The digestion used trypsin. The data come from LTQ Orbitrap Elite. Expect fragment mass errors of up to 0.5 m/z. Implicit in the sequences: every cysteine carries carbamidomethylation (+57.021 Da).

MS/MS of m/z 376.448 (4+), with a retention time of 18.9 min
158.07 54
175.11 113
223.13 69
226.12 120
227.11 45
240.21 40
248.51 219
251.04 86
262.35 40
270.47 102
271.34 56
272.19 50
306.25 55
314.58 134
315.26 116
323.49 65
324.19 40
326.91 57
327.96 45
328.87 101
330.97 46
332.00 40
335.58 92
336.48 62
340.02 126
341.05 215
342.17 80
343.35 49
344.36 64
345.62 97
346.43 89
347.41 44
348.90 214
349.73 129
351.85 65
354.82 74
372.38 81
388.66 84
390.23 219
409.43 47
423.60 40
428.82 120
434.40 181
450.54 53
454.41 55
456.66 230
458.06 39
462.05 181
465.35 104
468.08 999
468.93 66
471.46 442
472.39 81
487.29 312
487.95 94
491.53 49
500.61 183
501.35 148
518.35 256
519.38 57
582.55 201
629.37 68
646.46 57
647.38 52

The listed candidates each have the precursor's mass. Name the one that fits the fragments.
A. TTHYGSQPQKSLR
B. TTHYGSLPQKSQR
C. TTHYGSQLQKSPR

Final answer: B, TTHYGSLPQKSQR.

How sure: confident, 99%
Fragment annotation:
y1 175.11
b3 340.02
y3 390.23
y7 2+ 428.82
y11 3+ 434.40
y12 3+ 468.08
y4 518.35
y4 iso1 519.38
y10 2+ 582.55
y5 646.46